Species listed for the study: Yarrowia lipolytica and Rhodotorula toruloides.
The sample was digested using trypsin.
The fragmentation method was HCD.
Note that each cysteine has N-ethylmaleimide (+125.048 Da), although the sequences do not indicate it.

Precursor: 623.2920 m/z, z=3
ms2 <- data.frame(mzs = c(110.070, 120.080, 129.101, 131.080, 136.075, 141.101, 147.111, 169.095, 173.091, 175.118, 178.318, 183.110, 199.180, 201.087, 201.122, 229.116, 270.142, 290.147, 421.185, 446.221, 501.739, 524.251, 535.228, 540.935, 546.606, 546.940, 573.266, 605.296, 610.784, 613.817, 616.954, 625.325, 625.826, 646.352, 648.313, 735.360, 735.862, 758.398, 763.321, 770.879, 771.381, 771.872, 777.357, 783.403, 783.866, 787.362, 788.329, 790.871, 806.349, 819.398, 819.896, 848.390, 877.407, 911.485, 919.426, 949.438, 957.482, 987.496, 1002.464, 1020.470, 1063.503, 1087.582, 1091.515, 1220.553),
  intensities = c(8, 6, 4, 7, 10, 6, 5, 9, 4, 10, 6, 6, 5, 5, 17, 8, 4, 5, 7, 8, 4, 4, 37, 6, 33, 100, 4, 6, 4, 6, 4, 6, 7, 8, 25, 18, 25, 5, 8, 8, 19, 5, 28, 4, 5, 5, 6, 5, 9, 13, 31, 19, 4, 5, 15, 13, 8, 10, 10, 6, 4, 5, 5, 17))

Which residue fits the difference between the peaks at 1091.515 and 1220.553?
The gap equals 129.038 and corresponds to glutamate (E), which has a residue mass of 129.043.

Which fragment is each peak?
110.070 [H immonium], 136.075 [Y immonium], 175.118 [y1], 290.147 [y2], 421.185 [y3], 501.739 [b9-H2O 2+], 535.228 [y4], 610.784 [b11 2+], 648.313 [y5], 777.357 [y6], 788.329 [b7-H2O], 806.349 [b7], 848.390 [y7], 919.426 [b8], 949.438 [y8], 1002.464 [b9-H2O], 1020.470 [b9], 1091.515 [b10], 1220.553 [b11]

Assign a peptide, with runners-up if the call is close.
#1 SGTPHYYLTAEINMDR [secure]

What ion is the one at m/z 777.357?
The peak at m/z 777.357 comes from y6, that is, the last 6 residues (EINMDR), charge 1+.

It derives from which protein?
Acetyltransferase component of pyruvate dehydrogenase complex (RHTO0S_08e01816g, A0A061B0V2, Rhodotorula toruloides), residues 358 to 373 (shared; other genes: 2).

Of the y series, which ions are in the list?
y1, y2, y3, y4, y5, y6, y7 and y8.